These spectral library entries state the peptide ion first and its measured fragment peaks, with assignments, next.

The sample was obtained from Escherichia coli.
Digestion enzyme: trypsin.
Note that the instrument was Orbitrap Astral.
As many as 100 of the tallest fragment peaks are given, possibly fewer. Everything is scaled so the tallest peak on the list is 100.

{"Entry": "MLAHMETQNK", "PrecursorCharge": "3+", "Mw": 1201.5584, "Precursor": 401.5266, "data": [[110.071,40,"imm(H)"],[129.102,47,"y1-H2O"],[130.086,11,"y1-NH3"],[147.112,20,"y1"],[172.115,20],[181.108,15,"internal-AH-CO"],[192.076,16],[209.103,36,"internal-AH"],[213.887,7],[217.137,50,"a2"],[226.118,17],[231.853,8],[244.128,10,"y2-NH3"],[261.155,28,"y2"],[267.830,19],[269.106,8,"internal-HM"],[285.841,7],[322.187,27,"internal-LAH"],[340.142,10,"internal-AHM"],[382.801,12],[389.214,11,"y3"],[405.224,10],[435.199,9,"y7-H2O^2"],[435.691,12,"y7-NH3^2"],[444.204,100,"y7^2"],[471.219,11],[479.722,28,"y8^2"],[484.715,7],[490.261,25,"y4"],[518.746,7],[527.752,7,"y9-NH3^2"],[536.265,27,"y9^2"],[541.758,8],[619.303,22,"y5"],[750.343,53,"y6"]]}
Assignment confidence: 0.99

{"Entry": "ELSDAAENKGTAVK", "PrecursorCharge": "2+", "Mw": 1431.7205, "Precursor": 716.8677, "data": [[120.080,21],[129.102,20,"y1-H2O"],[147.112,36,"y1"],[215.139,100,"a2"],[225.123,16,"b2-H2O"],[243.133,32,"b2"],[246.180,22,"y2"],[249.123,24],[427.182,19,"b4-H2O"],[475.287,20,"y5"],[494.774,18,"y10^2"],[571.319,25],[595.803,38,"y12^2"],[707.862,48,"prec-H2O^2"],[846.467,42,"y8"],[917.505,26,"y9"],[1103.571,16,"y11"],[1190.601,32,"y12"]]}
Assignment confidence: 0.99

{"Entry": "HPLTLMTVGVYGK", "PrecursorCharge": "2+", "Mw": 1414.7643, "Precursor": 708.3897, "data": [[110.071,65,"imm(H)"],[129.102,21,"y1-H2O"],[130.086,6,"y1-NH3"],[136.075,26,"imm(Y)"],[147.113,22,"y1"],[183.149,25,"internal-PL-CO"],[186.123,11,"y2-H2O"],[204.134,60,"y2"],[211.144,17,"internal-PL"],[235.118,100,"b2"],[312.191,13,"internal-PLT"],[330.192,24,"b3-H2O"],[348.202,7,"b3"],[367.197,61,"y3"],[407.264,4],[425.275,5,"internal-PLTL"],[429.237,4],[431.240,6,"b4-H2O"],[466.265,6,"y4"],[466.754,8,"b9-H2O^2"],[523.287,24,"y5"],[556.315,8,"internal-PLTLM"],[622.354,10,"y6"],[630.852,9,"y12-H2O^2"],[639.860,8,"y12^2"],[640.360,11,"y12^2 M+1"],[690.376,5],[699.382,87,"prec-H2O^2"],[723.402,12,"y7"],[776.411,6,"b7-H2O"],[794.421,4,"b7"],[795.440,5],[854.441,13,"y8"],[875.478,4,"b8-H2O"],[932.500,12,"b9-H2O"],[950.512,20,"b9"],[967.527,13,"y9"],[1003.573,7],[1031.567,17,"b10-H2O"],[1049.583,9,"b10"],[1068.574,29,"y10"],[1166.641,5],[1181.659,18,"y11"],[1194.629,7,"b11-H2O"],[1278.709,16,"y12"]]}
Assignment confidence: 0.99